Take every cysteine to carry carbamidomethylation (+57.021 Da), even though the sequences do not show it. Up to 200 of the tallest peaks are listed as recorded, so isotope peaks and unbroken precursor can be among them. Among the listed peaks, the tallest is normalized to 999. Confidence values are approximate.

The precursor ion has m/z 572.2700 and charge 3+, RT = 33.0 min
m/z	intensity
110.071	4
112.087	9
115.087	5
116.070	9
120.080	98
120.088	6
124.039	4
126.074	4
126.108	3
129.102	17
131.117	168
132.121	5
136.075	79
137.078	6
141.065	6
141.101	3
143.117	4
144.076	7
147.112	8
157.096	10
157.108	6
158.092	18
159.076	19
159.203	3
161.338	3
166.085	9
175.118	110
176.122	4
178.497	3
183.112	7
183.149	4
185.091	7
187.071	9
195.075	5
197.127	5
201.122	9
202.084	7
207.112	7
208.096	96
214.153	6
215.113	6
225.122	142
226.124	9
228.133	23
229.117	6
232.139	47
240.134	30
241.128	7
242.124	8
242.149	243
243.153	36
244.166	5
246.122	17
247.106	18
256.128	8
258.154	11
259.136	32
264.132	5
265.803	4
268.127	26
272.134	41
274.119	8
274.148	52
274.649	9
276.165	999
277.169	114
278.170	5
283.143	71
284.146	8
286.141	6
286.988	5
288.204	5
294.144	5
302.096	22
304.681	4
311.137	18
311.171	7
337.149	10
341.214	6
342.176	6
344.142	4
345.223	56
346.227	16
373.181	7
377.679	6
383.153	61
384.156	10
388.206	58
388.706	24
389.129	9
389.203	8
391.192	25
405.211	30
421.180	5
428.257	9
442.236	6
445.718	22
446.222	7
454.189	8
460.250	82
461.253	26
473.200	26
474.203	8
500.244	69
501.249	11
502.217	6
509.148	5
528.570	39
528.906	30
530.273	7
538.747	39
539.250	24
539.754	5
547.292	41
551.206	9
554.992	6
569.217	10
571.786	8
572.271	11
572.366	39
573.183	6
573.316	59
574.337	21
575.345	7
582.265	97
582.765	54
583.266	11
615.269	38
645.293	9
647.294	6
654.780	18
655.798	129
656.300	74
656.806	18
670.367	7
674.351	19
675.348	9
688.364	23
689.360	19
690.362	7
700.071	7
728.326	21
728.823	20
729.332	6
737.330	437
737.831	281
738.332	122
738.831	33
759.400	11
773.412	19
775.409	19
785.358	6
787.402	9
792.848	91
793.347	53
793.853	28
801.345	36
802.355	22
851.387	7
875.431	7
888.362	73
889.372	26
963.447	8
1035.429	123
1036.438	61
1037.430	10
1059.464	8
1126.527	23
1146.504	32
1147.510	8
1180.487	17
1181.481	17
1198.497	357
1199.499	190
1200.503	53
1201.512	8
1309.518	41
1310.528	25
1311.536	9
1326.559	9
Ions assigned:
175.118	y1 +R
276.165	y2 +T
391.192	y3 +D
547.292	y4 +R
274.148	y4²⁺
388.206	y6²⁺ +LD
445.718	y7²⁺ +D
538.747	y9²⁺ +GE
582.265	y10²⁺ +S
655.798	y11²⁺ +F
737.330	y12²⁺ +Y
242.149	b2 +LQ
405.211	b3 +Y
157.108	y1-H2O
158.092	y1-NH3
258.154	y2-H2O
259.136	y2-NH3
373.181	y3-H2O
645.293	y5-NH3
1059.464	y9-NH3
1146.504	y10-NH3
728.326	y12-H2O²⁺
792.848	y13-NH3²⁺
225.122	b2-NH3
214.153	a2
572.271	precursor³⁺
159.076	int. GE-CO
187.071	int. GE
201.122	int. DL-CO
229.117	int. DL
272.134	int. DR
283.143	int. YF-CO
302.096	int. GED
311.137	int. YF
344.142	int. DLD
389.129	int. SGED
500.244	int. DLDR
112.087	imm. R-NH3
120.080	imm. F
136.075	imm. Y
137.078	imm. Y+i
176.122	y1+i
226.124	b2-NH3+i
243.153	b2+i
274.649	y4²⁺+i
277.169	y2+i
278.170	y2+2i
284.146	int. YF-CO+i
388.706	y6²⁺+i
446.222	y7²⁺+i
501.249	int. DLDR+i
539.250	y9²⁺+i
539.754	y9²⁺+2i
582.765	y10²⁺+i
583.266	y10²⁺+2i
656.300	y11²⁺+i
656.806	y11²⁺+2i
728.823	y12-H2O²⁺+i
729.332	y12-H2O²⁺+2i
737.831	y12²⁺+i
738.332	y12²⁺+2i
738.831	y12²⁺+3i
793.347	y13-NH3²⁺+i
793.853	y13-NH3²⁺+2i
1147.510	y10-NH3+i
Possible identities: {"LQYFSGEDLDRDTR": "near certain"}
Chemical formula: C73H111N21O27
Monoisotopic mass: 1713.7958 Da
Precursor error: -4.5 ppm
Share of listed intensity explained: 61%
Source protein: RIB43A-like with coiled-coils protein 1 (RIBC1, Q8N443)
Order taken from the database: L1-Q2, G6-E7, L9-D10

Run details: Source species: Homo sapiens. The experiment used HCD for fragmentation.